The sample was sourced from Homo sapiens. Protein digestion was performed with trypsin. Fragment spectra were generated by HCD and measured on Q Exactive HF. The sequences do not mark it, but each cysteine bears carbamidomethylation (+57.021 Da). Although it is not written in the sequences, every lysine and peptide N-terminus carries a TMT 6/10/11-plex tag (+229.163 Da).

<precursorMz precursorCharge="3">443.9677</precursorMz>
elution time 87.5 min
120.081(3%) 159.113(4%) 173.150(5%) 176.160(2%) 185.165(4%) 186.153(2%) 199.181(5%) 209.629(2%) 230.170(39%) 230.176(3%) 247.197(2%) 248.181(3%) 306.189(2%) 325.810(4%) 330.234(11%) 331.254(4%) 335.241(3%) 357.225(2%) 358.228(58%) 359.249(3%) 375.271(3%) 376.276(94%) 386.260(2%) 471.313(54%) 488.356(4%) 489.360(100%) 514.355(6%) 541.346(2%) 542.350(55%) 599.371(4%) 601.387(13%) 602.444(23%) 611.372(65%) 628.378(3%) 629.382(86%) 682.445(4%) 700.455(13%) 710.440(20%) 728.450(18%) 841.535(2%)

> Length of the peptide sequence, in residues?
Number of residues: 8.

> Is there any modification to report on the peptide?
None.

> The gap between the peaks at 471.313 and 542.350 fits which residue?
Gap: 71.037 | Match: alanine (A) | Residue mass: 71.037

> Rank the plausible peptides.
QLASVILK - confident

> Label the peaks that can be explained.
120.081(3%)[n/a] 159.113(4%)[n/a] 173.150(5%)[n/a] 176.160(2%)[n/a] 185.165(4%)[n/a] 186.153(2%)[n/a] 199.181(5%)[n/a] 209.629(2%)[n/a] 230.170(39%)[whole tag] 230.176(3%)[n/a] 247.197(2%)[n/a] 248.181(3%)[n/a] 306.189(2%)[n/a] 325.810(4%)[n/a] 330.234(11%)[a1] 331.254(4%)[n/a] 335.241(3%)[n/a] 357.225(2%)[n/a] 358.228(58%)[b1] 359.249(3%)[y1-NH3] 375.271(3%)[n/a] 376.276(94%)[y1] 386.260(2%)[y5-NH3++] 471.313(54%)[b2] 488.356(4%)[n/a] 489.360(100%)[y2] 514.355(6%)[a3] 541.346(2%)[n/a] 542.350(55%)[b3] 599.371(4%)[n/a] 601.387(13%)[a4] 602.444(23%)[y3] 611.372(65%)[b4-H2O] 628.378(3%)[n/a] 629.382(86%)[b4] 682.445(4%)[n/a] 700.455(13%)[a5] 710.440(20%)[b5-H2O] 728.450(18%)[b5] 841.535(2%)[b6]

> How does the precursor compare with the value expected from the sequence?
The calculated m/z is 443.9672, so the error is +1.2 ppm.